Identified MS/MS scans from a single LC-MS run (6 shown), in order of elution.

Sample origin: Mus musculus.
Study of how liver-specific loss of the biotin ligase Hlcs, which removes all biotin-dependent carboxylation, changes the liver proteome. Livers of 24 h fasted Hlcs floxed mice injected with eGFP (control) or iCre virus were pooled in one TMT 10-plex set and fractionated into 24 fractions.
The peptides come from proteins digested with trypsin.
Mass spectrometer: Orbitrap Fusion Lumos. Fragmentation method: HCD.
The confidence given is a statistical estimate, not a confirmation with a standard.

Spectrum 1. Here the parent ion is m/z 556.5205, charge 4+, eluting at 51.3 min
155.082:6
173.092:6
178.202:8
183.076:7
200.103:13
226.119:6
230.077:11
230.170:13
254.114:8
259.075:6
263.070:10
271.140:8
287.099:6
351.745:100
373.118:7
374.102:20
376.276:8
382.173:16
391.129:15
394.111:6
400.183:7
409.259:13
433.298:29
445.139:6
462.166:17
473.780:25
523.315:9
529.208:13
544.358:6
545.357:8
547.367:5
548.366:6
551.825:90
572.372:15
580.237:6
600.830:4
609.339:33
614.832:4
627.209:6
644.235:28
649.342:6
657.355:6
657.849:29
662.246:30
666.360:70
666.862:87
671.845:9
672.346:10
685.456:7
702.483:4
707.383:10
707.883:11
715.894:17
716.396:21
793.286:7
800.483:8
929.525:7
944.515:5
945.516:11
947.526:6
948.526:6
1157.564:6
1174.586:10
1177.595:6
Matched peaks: 351.745 y4(2+) | 551.825 y8(2+) | 666.862 y10(2+) 13C | 666.360 y10(2+) | 609.339 y9(2+) | 662.246 b6 | 433.298 y2 | 657.849 y10-NH3(2+) | 644.235 b6-H2O | 473.780 y6(2+) | 716.396 y11(2+) 13C | 715.894 y11(2+) | 462.166 int AQM[Oxidation]D | 382.173 b4-H2O | 391.129 int QM[Oxidation]D | 572.372 y3-NH3 | 529.208 b5-H2O | 200.103 int AQ | 230.170 cleaved tag | 409.259 y5(2+) | 230.077 int ND | 707.883 y11-NH3(2+) 13C | 263.070 int M[Oxidation]D | 707.383 y11-NH3(2+) | 523.315 y7(2+) | 376.276 y1 | 800.483 y5-NH3 | 254.114 b3-H2O | 271.140 int AAQ | 929.525 y6-NH3 | 685.456 y4-NH3 | 400.183 b4 | 793.286 b7 | 183.076 b2-H2O | 173.092 a2 | 287.099 int NDG | 394.111 int M[Oxidation]DM | 657.355 y10-H2O(2+) | 600.830 y9-NH3(2+) | 702.483 y4
Best candidate: EAAQM[Oxidation]DMVNDGVEDLRGK[TMT6plex] (confidence 0.98)

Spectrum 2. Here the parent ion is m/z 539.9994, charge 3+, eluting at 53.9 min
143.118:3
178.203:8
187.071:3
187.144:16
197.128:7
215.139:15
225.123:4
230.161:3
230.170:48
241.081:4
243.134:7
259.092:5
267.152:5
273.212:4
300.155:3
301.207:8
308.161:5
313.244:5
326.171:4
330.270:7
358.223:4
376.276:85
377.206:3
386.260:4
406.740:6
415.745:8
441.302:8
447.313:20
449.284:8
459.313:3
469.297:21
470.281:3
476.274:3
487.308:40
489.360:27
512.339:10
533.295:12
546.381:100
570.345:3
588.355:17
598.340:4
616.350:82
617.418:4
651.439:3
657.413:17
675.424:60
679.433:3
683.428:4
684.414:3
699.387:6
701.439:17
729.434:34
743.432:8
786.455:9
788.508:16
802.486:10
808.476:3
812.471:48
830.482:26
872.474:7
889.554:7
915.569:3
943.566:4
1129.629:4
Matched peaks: 546.381 y3 | 376.276 y1 | 616.350 b3 | 675.424 y4 | 230.170 cleaved tag | 812.471 b5-H2O | 487.308 b2 | 729.434 b4 | 489.360 y2 | 830.482 b5 | 469.297 b2-H2O | 657.413 y4-H2O | 701.439 a4 | 588.355 a3 | 788.508 y5 | 187.144 int LT-CO | 215.139 int LT | 802.486 a5 | 415.745 b5(2+) | 197.128 int LT-H2O | 889.554 y6 | 330.270 a1 | 243.134 int EL | 406.740 b5-H2O(2+) | 259.092 int EE | 225.123 int EL-H2O | 1129.629 b8 | 598.340 b3-H2O | 943.566 b6 | 241.081 int EE-H2O | 300.155 int LEG | 915.569 a6 | 187.071 int EG | 459.313 a2 | 470.281 b2-NH3
Best candidate: K[TMT6plex]EELTLEGIK[TMT6plex] (confidence 0.95)

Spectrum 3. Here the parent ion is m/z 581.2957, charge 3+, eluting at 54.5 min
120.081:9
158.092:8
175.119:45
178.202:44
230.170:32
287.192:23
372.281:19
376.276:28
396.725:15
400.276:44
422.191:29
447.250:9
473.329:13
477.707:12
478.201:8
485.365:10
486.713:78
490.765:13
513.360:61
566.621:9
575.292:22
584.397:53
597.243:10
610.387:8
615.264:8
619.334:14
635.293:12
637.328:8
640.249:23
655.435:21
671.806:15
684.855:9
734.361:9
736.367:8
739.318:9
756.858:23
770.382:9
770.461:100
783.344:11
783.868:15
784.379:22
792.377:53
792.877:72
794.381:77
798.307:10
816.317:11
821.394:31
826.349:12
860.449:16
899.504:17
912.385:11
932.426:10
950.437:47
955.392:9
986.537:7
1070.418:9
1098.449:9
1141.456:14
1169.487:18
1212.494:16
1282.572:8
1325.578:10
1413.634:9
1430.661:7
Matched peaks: 770.461 b6 | 486.713 y9(2+) | 513.360 b3 | 584.397 b4 | 175.119 y1 | 400.276 b2 | 230.170 cleaved tag | 821.394 y8 | 287.192 b1 | 575.292 precursor-H2O(3+) | 655.435 b5 | 372.281 a2 | 1212.494 y12-NH3 | 671.806 y13(2+) | 1141.456 y11-NH3 | 477.707 y9-H2O(2+) | 635.293 y6 | 485.365 a3 | 1325.578 y13-NH3 | 1070.418 y10-NH3 | 955.392 y9-NH3 | 734.361 y7 | 478.201 y9-NH3(2+) | 615.264 y12(2+) | 158.092 y1-NH3
Best candidate: [TMT6plex]-GILAADESVGTMGNR with a sodium ion in place of a proton (+21.982 Da) (unlocalised) (confidence 0.90)

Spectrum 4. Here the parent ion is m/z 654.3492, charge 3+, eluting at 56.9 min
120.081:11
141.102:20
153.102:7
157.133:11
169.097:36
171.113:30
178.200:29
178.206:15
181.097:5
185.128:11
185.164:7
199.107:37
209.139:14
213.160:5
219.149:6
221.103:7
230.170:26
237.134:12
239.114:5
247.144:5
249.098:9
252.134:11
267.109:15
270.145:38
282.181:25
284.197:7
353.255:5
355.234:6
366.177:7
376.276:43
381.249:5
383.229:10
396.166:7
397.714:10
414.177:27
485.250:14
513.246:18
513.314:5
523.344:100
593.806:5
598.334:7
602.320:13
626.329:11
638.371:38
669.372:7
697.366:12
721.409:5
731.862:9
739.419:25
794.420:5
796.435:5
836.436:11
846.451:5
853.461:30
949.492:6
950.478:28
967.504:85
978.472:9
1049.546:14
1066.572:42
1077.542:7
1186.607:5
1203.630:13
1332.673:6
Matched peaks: 523.344 y2 | 967.504 y6 | 376.276 y1 | 1066.572 y7 | 638.371 y3 | 270.145 b3 | 199.107 b2 | 169.097 int PA | 171.113 a2 | 853.461 y5 | 950.478 y6-NH3 | 414.177 int FEH | 230.170 cleaved tag | 739.419 y4 | 282.181 int PAL | 141.102 int PA-CO | 513.246 int VFEH | 267.109 int EH | 209.139 int HV-CO | 1049.546 y7-NH3 | 1203.630 y8 | 602.320 y8(2+) | 237.134 int HV | 120.081 imm. F | 252.134 b3-H2O | 836.436 y5-NH3 | 157.133 int AL-CO | 185.128 int AL | 383.229 b4 | 731.862 y10-NH3(2+) | 249.098 int EH-H2O | 396.166 int FEH-H2O | 366.177 int EHV | 185.164 int LV-CO | 284.197 int ALV | 219.149 int VF-CO | 355.234 a4 | 949.492 y6-H2O | 1332.673 y9 | 846.451 y12(2+) | 181.097 b2-H2O | 1186.607 y8-NH3 | 381.249 int PALV | 721.409 y4-H2O | 239.114 int EH-CO | 213.160 int LV | 247.144 int VF | 593.806 y8-NH3(2+)
Best candidate: TPALVFEHVNNTDFK[TMT6plex] (confidence 0.99)

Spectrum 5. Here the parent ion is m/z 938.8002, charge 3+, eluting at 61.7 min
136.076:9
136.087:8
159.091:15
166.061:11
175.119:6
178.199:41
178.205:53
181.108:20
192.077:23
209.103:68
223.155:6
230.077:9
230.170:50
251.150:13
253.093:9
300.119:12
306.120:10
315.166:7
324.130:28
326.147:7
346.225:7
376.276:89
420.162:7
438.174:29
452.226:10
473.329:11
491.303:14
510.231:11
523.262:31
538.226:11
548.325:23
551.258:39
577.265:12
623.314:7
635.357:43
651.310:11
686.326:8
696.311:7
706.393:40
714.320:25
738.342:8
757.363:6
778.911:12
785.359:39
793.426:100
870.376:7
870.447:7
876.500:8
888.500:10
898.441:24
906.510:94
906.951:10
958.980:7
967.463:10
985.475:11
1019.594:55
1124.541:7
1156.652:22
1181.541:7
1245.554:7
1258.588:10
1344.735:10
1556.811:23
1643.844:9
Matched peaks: 793.426 y6 | 906.510 y7 | 376.276 y1 | 209.103 b2 | 1019.594 y8 | 230.170 cleaved tag | 635.357 y4 | 706.393 y5 | 551.258 b6 | 785.359 b8 | 523.262 a6 | 438.174 b5 | 324.130 b3 | 714.320 b7 | 898.441 b9 | 1556.811 y13 | 548.325 y3 | 1156.652 y9 | 181.108 a2 | 159.091 imm. W | 491.303 y2 | 251.150 int HL | 778.911 y13(2+) | 300.119 int SPD | 985.475 b10 | 538.226 int PDSTH | 651.310 int PDSTHL | 1344.735 y11 | 1258.588 b12 | 967.463 b10-H2O | 888.500 y7-H2O | 906.951 y15-NH3(2+) | 306.120 b3-H2O | 1643.844 y14 | 230.077 int DGG | 253.093 int HD | 136.076 imm. Y | 686.326 a7 | 870.447 a9 | 958.980 y16(2+) | 326.147 int STH | 420.162 b5-H2O | 696.311 b7-H2O | 223.155 int HL-CO | 757.363 a8
Best candidate: AHDGGIYAISWSPDSTHLLSASGDK[TMT6plex] (confidence 0.99)

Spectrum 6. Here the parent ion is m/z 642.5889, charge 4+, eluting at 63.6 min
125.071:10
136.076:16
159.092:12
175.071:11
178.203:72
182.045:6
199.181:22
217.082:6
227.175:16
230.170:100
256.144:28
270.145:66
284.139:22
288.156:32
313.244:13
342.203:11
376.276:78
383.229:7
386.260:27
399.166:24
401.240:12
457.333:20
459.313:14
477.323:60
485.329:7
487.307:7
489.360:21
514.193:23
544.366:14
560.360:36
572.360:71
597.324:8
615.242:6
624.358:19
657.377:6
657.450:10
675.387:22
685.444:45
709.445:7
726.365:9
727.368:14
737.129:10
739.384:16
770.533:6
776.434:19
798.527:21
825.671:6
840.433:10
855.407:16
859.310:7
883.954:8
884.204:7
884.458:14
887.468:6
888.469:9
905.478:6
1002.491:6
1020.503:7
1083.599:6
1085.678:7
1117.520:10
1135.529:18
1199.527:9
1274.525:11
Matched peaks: 230.170 cleaved tag | 376.276 y1 | 572.360 int DVK[TMT6plex] | 270.145 b3-H2O | 477.323 y2 | 685.444 int LDVK[TMT6plex] | 560.360 y3-CH4SO | 288.156 b3 | 399.166 int PWD | 514.193 int PWDD | 675.387 y4-CH4SO | 624.358 y3 | 776.434 y5-CH4SO | 1135.529 y8-CH4SO | 739.384 y4 | 459.313 y2-H2O | 401.240 b4 | 159.092 imm. W | 175.071 b2 | 342.203 int LLD | 840.433 y5 | 1199.527 y8 | 1020.503 y7-CH4SO | 1085.678 b8 | 383.229 b4-H2O | 905.478 y6-CH4SO
Best candidate: SSILLDVK[TMT6plex]PWDDETDM[Oxidation]TK[TMT6plex] (confidence 0.99)